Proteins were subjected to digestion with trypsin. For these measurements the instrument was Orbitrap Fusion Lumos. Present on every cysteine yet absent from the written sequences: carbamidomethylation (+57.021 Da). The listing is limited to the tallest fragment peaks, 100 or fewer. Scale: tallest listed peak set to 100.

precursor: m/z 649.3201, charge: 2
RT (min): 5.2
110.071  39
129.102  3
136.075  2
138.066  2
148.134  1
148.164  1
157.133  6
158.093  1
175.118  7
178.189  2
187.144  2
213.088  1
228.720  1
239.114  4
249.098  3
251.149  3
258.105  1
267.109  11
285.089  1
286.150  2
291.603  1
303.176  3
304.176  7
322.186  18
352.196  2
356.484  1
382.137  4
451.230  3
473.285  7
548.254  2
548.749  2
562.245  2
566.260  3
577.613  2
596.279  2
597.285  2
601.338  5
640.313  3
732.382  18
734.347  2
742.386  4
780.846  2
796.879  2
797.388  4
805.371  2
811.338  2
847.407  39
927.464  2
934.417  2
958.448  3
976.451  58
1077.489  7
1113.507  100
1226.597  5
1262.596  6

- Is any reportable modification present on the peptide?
  No.

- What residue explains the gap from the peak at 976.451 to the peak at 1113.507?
  With a residue mass of 137.059, histidine (H) matches the gap of 137.056.

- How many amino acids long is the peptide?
  Residues: 11.

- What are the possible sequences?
  ALHEDMQGLQR 99%

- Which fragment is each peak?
  175.118 (y1 +R), 303.176 (y2 +Q), 473.285 (y4 +GL), 601.338 (y5 +Q), 732.382 (y6 +M), 847.407 (y7 +D), 976.451 (y8 +E), 1113.507 (y9 +H), 1226.597 (y10 +L), 322.186 (b3 +ALH), 451.230 (b4 +E), 566.260 (b5 +D), 158.093 (y1-NH3), 286.150 (y2-NH3), 958.448 (y8-H2O), 548.749 (y9-NH3²⁺), 304.176 (b3-H2O), 157.133 (a2), 640.313 (precursor-H2O²⁺), 239.114 (int(HE-CO)), 249.098 (int(HE-H2O)), 251.149 (int(LH)), 267.109 (int(HE)), 382.137 (int(HED)), 110.071 (H immonium)

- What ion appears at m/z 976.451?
  What appears at m/z 976.451 is y8, namely the last 8 residues (EDMQGLQR), charge 1+.

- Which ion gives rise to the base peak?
  The annotation at m/z 1113.507 is y9, which stands for the last 9 residues (HEDMQGLQR), charge 1+.

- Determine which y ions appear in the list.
  y1, y2, y4, y5, y6, y7, y8, y9 and y10.

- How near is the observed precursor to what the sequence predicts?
  The calculated value is m/z 649.3195, and the resulting error is +0.9 ppm.